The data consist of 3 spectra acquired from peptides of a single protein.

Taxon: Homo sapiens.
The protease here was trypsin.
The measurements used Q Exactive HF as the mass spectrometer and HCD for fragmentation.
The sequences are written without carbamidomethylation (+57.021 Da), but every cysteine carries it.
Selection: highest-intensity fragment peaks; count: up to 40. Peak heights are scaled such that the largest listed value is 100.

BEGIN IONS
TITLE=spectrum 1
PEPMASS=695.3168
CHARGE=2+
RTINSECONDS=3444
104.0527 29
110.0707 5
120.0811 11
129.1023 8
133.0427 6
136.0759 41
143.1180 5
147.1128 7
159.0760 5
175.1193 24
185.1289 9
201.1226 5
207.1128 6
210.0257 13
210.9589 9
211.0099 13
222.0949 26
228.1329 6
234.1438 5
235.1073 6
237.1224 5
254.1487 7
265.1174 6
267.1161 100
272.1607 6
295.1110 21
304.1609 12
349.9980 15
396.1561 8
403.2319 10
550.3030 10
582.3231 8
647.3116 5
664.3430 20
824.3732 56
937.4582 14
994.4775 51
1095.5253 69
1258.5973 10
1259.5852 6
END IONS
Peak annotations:
* 104.0527 = immonium M
* 120.0811 = immonium F
* 133.0427 = immonium C(cam)
* 136.0759 = immonium Y
* 159.0760 = internal-TG
* 175.1193 = y1
* 237.1224 = internal-YT-CO
* 254.1487 = internal-TGL-H2O
* 265.1174 = internal-YT
* 267.1161 = a2
* 272.1607 = internal-TGL
* 295.1110 = b2
* 304.1609 = y2
* 396.1561 = b3
* 403.2319 = y3
* 550.3030 = y4
* 647.3116 = y5-NH3
* 664.3430 = y5
* 824.3732 = y6
* 937.4582 = y7
* 994.4775 = y8
* 1095.5253 = y9
* 1258.5973 = y10
Best candidate: MYTGLCNFVER, very high

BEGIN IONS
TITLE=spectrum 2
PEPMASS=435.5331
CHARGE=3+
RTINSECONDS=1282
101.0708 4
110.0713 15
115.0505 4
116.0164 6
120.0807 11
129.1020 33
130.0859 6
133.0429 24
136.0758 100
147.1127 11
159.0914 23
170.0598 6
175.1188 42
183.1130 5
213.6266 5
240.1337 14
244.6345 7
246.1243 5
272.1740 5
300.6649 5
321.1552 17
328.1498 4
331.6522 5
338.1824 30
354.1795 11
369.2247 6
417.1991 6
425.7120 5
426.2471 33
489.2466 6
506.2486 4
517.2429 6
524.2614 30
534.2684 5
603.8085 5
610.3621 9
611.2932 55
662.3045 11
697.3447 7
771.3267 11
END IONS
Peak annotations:
* 101.0708 = a1
* 115.0505 = internal-GG
* 120.0807 = b2-H2O^2
* 133.0429 = immonium C(cam)
* 136.0758 = immonium Y
* 159.0914 = immonium W
* 175.1188 = y1
* 240.1337 = b2-NH3
* 321.1552 = y2-NH3
* 338.1824 = y2
* 354.1795 = b4-NH3
* 506.2486 = y3-H2O
* 517.2429 = b5-NH3
* 524.2614 = y3
* 534.2684 = b5
* 611.2932 = y4
* 771.3267 = y5
Best candidate: QKGGYCSWYR, very high

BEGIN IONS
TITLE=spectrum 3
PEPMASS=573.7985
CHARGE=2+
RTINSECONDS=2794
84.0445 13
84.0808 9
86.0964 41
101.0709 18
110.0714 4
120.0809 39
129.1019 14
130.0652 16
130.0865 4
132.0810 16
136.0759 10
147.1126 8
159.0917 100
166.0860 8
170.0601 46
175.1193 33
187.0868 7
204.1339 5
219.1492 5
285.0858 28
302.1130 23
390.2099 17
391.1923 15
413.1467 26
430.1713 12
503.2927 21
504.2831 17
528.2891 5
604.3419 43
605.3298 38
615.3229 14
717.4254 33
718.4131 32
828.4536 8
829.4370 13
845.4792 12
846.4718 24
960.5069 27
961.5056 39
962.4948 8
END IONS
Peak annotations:
* 84.0445 = immonium Q-NH3
* 86.0964 = immonium L/I
* 101.0709 = immonium Q
* 159.0917 = immonium W
* 175.1193 = y1
* 302.1130 = b2
* 390.2099 = y3
* 413.1467 = b3-NH3
* 430.1713 = b3
* 503.2927 = y4
* 604.3419 = y5
* 717.4254 = y6
* 828.4536 = y7-NH3
* 845.4792 = y7
* 960.5069 = y8
Best candidate: WDQLTLSQR, very high

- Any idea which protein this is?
  Metalloproteinase inhibitor 3 (TIMP3, P35625).

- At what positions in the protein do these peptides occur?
  MYTGLCNFVER (113-123), WDQLTLSQR (124-132), QKGGYCSWYR (187-196).

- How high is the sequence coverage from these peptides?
  Coverage by residue: 30 of 211 (14%).